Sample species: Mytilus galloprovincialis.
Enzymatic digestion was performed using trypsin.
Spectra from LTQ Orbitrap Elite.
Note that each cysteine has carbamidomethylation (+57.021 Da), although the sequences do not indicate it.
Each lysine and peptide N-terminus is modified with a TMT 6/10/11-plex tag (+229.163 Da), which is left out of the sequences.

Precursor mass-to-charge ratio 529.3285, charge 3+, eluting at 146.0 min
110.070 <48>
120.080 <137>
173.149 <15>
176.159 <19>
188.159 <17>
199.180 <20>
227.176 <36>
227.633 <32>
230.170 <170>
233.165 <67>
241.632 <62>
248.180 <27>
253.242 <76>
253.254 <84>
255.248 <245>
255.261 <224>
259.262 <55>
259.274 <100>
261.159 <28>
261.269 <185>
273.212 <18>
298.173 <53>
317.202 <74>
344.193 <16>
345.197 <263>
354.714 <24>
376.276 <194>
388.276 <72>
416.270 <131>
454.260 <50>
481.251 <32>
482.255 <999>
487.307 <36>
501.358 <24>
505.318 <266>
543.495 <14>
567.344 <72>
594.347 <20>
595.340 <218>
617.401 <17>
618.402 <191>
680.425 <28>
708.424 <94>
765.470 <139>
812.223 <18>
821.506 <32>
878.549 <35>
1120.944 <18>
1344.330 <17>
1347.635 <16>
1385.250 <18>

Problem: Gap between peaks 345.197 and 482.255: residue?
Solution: The difference is 137.058, which corresponds to histidine (H), residue mass 137.059.

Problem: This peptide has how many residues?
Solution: A total of 9 residues.

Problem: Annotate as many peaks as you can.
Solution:
y1: 376.276
y2: 505.318
y3: 618.402
y4: 765.470
y5: 878.549
b1: 345.197
b2: 482.255
b2++: 241.632
b3: 595.340
b3++: 298.173
b4: 708.424
b4++: 354.714
b5: 821.506
y2-H2O: 487.307
a1: 317.202
a2: 454.260
a3: 567.344
a4: 680.425
int IL-CO: 199.180
int IL: 227.176
int LF-CO: 233.165
int LF: 261.159
immonium H: 110.070
immonium F: 120.080
intact tag: 230.170

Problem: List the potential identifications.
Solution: N(+0.98)HILLFLEK [0.99]

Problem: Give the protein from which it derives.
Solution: Protein disulfide-isomerase (MGAL_10B011470, A0A8B6EJ02), residues 251 to 259; the same sequence is also encoded elsewhere (other genes: 1).

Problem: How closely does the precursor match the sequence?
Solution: Calculated m/z: 529.3288; error: -0.5 ppm.

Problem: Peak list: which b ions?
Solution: b1, b2, b3, b4 and b5.

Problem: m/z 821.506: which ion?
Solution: What appears at m/z 821.506 is b5, namely the first 5 residues (NHILL), charge 1+.